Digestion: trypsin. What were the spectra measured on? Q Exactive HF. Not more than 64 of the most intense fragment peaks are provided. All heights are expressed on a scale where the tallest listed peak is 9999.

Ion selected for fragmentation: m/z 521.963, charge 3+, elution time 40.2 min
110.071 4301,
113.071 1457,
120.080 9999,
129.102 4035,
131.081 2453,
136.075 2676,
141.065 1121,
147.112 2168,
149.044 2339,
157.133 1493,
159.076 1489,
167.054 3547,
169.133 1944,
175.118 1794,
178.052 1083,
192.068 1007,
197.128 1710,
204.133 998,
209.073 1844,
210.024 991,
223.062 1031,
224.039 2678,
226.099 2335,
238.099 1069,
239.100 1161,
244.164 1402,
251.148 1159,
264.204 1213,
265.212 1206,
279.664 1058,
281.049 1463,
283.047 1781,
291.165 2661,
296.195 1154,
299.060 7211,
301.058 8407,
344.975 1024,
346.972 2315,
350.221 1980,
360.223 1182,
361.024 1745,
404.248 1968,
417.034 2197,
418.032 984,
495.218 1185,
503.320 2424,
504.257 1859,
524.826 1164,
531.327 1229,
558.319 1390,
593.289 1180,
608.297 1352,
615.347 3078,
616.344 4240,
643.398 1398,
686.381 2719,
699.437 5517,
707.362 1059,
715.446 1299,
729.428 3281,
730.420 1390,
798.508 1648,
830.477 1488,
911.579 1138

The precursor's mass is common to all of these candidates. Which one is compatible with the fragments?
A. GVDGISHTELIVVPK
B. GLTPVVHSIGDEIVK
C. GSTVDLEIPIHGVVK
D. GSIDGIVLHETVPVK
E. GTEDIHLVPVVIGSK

E; GTEDIHLVPVVIGSK. A count of matched b and y ions gives 2 for A, 1 for B, 1 for C, 1 for D and 10 for E.

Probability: 0.99
Fragment assignments: 699.437 y(7), 110.071 imm H, 129.102 y(1)-H2O, 291.165 y(3), 131.081 a(2), 503.320 y(5), 147.112 y(1), 350.221 y(7) 2+, 404.248 y(4), 798.508 y(8), 159.076 b(2), 495.218 int EDIH, 524.826 y(10) 2+, 296.195 int VPV, 911.579 y(9), 141.065 b(2)-H2O